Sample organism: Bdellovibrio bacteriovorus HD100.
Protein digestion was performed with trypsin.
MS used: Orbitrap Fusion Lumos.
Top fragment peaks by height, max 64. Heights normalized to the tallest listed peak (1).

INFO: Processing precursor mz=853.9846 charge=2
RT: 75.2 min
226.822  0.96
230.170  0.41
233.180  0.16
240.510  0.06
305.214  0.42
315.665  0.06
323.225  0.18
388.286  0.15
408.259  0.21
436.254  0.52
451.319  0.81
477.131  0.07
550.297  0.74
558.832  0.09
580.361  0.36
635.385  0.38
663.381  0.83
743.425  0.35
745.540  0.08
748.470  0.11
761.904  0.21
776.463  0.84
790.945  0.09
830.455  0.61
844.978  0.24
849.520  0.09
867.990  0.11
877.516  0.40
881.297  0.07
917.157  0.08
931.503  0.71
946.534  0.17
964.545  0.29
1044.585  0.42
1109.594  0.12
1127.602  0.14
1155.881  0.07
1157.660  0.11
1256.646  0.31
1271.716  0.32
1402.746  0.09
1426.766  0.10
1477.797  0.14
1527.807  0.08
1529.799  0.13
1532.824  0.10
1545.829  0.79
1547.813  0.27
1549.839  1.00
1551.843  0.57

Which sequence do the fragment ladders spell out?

With m/z 853.9846 and charge 2+, the precursor has a neutral mass of 1705.955 Da.

The y ions, taken from the C-terminus, build up from water plus a proton (19.018):
y1 451.319: +432.301 = K(+304.21)
y2 580.361: +129.042 = E
y3 743.425: +163.064 = Y
y4 830.455: +87.030 = S
y5 931.503: +101.048 = T
y6 1044.585: +113.082 = L/I
y7 1157.660: +113.075 = L/I
y8 1271.716: +114.056 = N
Beyond the last y ion, up to the whole peptide (MH+): 435.25 = M with the terminal +304.21

Here is the b series, read from the N-terminus and starting from a proton (1.007):
b1 436.254: +435.247 = M with the terminal +304.21
b2 550.297: +114.043 = N
b3 663.381: +113.084 = L/I
b4 776.463: +113.082 = L/I
b5 877.516: +101.053 = T
b6 964.545: +87.029 = S
b7 1127.602: +163.057 = Y
b8 1256.646: +129.044 = E
The whole peptide (MH+ - H2O) lies 432.31 above the last b ion, matching K(+304.21)

(tmtpro)-MNLLTSYEK(tmtpro), calculated mass 1705.957 Da, is the peptide that was matched. These steps cannot tell L from I.

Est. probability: 0.99
Peak annotations: 776.463 = b4 | 663.381 = b3 | 451.319 = y1 | 550.297 = b2 | 931.503 = y5 | 830.455 = y4 | 436.254 = b1 | 1044.585 = y6 | 305.214 = tag ion | 877.516 = b5 | 635.385 = a3 | 580.361 = y2 | 743.425 = y3 | 1271.716 = y8 | 1256.646 = b8 | 964.545 = b6 | 844.978 = precursor-H2O++ | 408.259 = a1 | 946.534 = b6-H2O | 1127.602 = b7 | 1109.594 = b7-H2O | 1157.660 = y7 | 748.470 = a4 | 849.520 = a5